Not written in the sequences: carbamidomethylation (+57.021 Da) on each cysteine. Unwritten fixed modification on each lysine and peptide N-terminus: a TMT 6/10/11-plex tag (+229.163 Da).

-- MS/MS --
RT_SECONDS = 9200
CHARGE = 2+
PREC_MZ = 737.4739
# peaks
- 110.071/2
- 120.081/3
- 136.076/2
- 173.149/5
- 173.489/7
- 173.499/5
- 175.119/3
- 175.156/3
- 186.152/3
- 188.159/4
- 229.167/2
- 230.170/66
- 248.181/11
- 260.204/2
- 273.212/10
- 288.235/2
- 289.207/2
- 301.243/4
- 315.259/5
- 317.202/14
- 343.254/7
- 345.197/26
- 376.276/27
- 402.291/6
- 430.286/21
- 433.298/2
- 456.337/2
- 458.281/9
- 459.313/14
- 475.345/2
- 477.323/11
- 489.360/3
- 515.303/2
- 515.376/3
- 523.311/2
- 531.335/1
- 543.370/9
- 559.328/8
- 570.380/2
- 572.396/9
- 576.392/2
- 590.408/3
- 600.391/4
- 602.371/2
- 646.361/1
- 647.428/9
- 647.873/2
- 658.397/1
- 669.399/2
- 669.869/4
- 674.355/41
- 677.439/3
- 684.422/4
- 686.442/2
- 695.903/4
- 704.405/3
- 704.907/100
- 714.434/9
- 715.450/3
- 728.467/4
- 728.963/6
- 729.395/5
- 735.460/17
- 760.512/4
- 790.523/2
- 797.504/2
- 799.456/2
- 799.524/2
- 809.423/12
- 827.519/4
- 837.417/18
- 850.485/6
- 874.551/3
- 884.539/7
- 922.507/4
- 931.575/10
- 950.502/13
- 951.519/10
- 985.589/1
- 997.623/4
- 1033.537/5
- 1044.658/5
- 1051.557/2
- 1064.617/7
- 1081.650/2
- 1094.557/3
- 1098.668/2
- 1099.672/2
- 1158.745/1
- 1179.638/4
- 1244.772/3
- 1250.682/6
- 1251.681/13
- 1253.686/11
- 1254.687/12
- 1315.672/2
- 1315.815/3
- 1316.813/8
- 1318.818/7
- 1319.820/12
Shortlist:
  SLLGNLGITK (99%)
Modified residues: only the fixed ones
Theoretical neutral mass: 1472.9332 Da
Precursor mass error: +0.0 ppm
Explained intensity: 34%
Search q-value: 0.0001
Precursor neutral mass: 1472.933 Da
Assignments:
  376.276 y1 +K
  477.323 y2 +T
  590.408 y3 +I
  647.428 y4 +G
  760.512 y5 +L
  874.551 y6 +N
  931.575 y7 +G
  1044.658 y8 +L
  317.202 b1 +S
  430.286 b2 +L
  543.370 b3 +L
  600.391 b4 +G
  714.434 b5 +N
  827.519 b6 +L
  884.539 b7 +G
  997.623 b8 +I
  1098.668 b9 +T
  459.313 y2-H2O
  572.396 y3-H2O
  1081.650 b9-NH3
  289.207 a1
  402.291 a2
  515.376 a3
  686.442 a5
  799.524 a6
  728.467 parent-H2O 2+
  728.963 parent-NH3 2+
  230.170 intact tag
  1099.672 b9 isotope

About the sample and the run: Sample organism: Sus scrofa domesticus. Recorded for this sample: strain: Large White; material: myocardial tissue. The proteins had been digested by trypsin. Instrument and fragmentation method: Orbitrap Fusion, HCD.